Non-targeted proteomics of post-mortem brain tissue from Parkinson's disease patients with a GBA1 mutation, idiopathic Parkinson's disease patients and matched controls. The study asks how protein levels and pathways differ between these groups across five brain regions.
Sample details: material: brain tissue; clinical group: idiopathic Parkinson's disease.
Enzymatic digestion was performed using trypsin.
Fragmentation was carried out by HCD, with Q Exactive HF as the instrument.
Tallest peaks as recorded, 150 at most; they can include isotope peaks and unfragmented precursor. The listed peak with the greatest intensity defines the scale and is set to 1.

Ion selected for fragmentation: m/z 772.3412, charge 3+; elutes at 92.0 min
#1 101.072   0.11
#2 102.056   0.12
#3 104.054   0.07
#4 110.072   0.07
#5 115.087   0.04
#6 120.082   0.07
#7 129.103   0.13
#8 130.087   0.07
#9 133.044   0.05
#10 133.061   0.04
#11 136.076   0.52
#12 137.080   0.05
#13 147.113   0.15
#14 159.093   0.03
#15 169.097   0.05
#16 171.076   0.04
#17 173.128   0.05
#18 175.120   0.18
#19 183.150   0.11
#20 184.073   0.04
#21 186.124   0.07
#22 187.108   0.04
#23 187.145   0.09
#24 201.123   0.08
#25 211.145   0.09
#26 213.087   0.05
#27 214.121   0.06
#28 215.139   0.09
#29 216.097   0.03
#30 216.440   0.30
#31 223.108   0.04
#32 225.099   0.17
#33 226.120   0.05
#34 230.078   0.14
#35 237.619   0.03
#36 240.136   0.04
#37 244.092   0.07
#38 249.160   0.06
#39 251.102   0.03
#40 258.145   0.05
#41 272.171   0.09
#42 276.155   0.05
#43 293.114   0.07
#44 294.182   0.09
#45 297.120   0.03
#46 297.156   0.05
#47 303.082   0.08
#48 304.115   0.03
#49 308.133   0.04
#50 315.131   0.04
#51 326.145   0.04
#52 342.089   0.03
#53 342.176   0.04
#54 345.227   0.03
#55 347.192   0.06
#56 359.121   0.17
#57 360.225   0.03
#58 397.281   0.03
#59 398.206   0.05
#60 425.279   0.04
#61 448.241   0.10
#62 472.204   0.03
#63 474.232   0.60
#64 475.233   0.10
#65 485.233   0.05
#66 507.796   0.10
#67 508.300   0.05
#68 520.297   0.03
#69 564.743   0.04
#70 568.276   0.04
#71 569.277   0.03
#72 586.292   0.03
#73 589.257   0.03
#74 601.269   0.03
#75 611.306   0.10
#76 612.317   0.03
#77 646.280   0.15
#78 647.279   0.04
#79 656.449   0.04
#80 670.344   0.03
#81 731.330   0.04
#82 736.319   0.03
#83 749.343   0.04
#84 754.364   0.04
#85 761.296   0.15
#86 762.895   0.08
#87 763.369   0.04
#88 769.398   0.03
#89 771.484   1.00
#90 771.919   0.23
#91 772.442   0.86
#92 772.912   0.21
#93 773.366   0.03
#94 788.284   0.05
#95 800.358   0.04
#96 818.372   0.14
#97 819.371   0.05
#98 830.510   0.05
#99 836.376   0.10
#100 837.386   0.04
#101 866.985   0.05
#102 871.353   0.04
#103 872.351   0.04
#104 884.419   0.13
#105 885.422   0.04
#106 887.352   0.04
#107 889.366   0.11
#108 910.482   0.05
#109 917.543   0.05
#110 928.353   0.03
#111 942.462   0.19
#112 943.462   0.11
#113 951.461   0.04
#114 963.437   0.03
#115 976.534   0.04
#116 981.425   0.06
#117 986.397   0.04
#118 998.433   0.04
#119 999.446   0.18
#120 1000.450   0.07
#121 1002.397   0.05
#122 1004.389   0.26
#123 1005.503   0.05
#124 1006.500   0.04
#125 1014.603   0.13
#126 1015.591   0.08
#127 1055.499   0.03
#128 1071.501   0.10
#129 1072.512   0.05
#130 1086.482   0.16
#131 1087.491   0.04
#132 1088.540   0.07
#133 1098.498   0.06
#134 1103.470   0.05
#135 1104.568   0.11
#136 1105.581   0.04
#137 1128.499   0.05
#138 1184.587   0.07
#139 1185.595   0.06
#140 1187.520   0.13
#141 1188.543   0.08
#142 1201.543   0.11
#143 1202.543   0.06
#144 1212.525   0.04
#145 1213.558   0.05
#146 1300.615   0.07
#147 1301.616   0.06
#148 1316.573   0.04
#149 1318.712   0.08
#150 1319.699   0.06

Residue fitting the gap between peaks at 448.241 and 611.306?
The peaks are 163.065 apart, matching tyrosine (Y) with residue mass 163.063.

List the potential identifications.
TPQASTYSYETSDLC(cam)YTAEK
Confidence in the match: 99%
Close rivals: nothing close

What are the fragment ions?
136.076,imm. Y
999.446,b9
1086.482,y9
147.113,y1
818.372,b8-18
884.419,y7
129.103,y1-18
1187.520,y10
102.056,imm. E
101.072,imm. Q
611.306,y5
448.241,y4
836.376,b8
130.087,y1-17
1000.450,b9 13C
347.192,y3
981.425,b9-18
297.156,y5-18^2+
485.233,b5
276.155,y2
133.044,imm. C(cam)
819.371,b8-18 13C
137.080,imm. Y 13C
398.206,b4
1128.499,b10
258.145,y2-18
1087.491,y9 13C
731.330,b7-18
885.422,y7 13C
1316.573,b12
1212.525,b11-17
986.397,y17-17^2+
568.276,b6-18
837.386,b8 13C
749.343,b7
586.292,b6
304.115,internal TSD

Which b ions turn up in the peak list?
b4, b5, b6, b7, b8, b9, b10 and b12.